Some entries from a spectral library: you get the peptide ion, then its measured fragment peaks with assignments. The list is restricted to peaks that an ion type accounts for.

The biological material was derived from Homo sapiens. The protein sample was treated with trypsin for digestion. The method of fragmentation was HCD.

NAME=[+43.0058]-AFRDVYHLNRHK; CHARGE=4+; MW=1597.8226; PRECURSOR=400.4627
n	m/e	Relative intensity	assignment
1	115.050	23	b1
2	120.081	46	imm. F
3	129.102	41	y1-H2O
4	130.086	26	y1-NH3
5	136.076	100	imm. Y
6	147.113	26	y1
7	266.161	14	y2-H2O
8	334.204	22	y5++
9	384.236	9	LNR internal
10	396.205	26	p-NH3++++
11	402.733	67	y6++
12	419.204	29	FRD internal
13	446.577	16	y10+++
14	484.263	44	y7++
15	495.600	96	y11+++
16	516.218	22	b4-NH3
17	518.272	19	FRDV internal
18	521.294	21	HLNR internal
19	533.246	50	b4
20	536.305	20	y4-H2O
21	537.291	20	y4-NH3
22	554.316	67	y4
23	615.290	17	b5-NH3
24	632.309	25	b5
25	658.342	12	b10++
26	667.401	91	y5
27	778.351	22	b6-NH3
28	795.384	18	b6
29	804.460	17	y6
Chance of being right: 99%

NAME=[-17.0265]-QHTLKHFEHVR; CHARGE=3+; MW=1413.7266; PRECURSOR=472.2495
n	m/e	Relative intensity	assignment
1	101.071	8	imm. Q
2	102.055	18	imm. E
3	110.071	100	imm. H
4	120.080	64	imm. F
5	158.092	6	y1-NH3
6	175.118	44	y1
7	187.143	12	TL-CO internal
8	206.126	9	y3++
9	215.138	6	TL internal
10	221.102	43	a2
11	242.185	4	LK internal
12	249.097	41	b2
13	257.159	4	y2-NH3
14	267.108	6	EH internal
15	274.186	6	y2
16	285.133	6	HF internal
17	332.134	6	b3-H2O
18	344.181	6	y5++
19	350.144	20	b3
20	355.688	6	b6-H2O++
21	411.244	17	y3
22	412.709	27	y6++
23	466.243	13	p-H2O+++
24	466.577	13	p-NH3+++
25	476.757	7	y7++
26	540.286	23	y4
27	583.821	9	y9++
28	687.353	30	y5
29	710.370	6	b6-H2O
30	824.408	15	y6
Chance of being right: 99%